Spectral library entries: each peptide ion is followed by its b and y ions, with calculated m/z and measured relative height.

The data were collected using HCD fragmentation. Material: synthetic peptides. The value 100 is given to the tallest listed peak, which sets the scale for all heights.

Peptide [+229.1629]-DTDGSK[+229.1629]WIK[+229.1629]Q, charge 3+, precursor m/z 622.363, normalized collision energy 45
147.076(7) y1
345.197(86) b1
446.245(18) b2
504.334(71) y2
531.795(31) b6++
561.272(100) b3
580.881(2) y5++
617.418(27) y3
618.293(16) b4
624.835(20) b7++
652.908(14) y7++
681.377(11) b8++
705.325(21) b5
760.945(5) y9++
803.498(22) y4
1062.583(7) b6
1248.662(3) b7
1361.747(2) b8

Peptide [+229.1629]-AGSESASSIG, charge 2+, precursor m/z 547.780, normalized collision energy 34
189.123(38) y2
276.155(4) y3
301.207(6) b1
445.261(6) b3
574.303(48) b4
661.335(88) b5
732.373(72) b6
819.405(52) b7
906.437(100) b8

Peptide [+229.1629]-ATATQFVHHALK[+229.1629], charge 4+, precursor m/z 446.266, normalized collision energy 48
301.207(66) b1
349.232(11) y4++
376.276(51) y1
402.255(100) b2
417.761(2) y5++
473.292(46) b3
489.360(43) y2
560.397(55) y3
574.340(8) b4
697.456(16) y4
702.398(3) b5
834.515(1) y5
849.467(2) b6

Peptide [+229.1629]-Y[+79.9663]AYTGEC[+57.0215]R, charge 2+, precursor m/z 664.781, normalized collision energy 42
175.119(100) y1
335.150(96) y2
464.192(4) y3
473.200(49) b1
521.214(29) y4
544.237(48) b2
622.261(17) y5
707.300(43) b3
785.325(11) y6
808.348(11) b4
856.362(27) y7
865.369(19) b5
994.412(24) b6

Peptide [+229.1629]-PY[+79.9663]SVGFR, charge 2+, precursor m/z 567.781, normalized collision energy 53
175.119(100) y1
283.158(2) y5++
322.187(14) y2
327.223(7) b1
379.209(21) y3
478.277(12) y4
565.309(8) y5
570.253(24) b2
657.285(23) b3
756.353(3) b4
808.339(2) y6
813.375(4) b5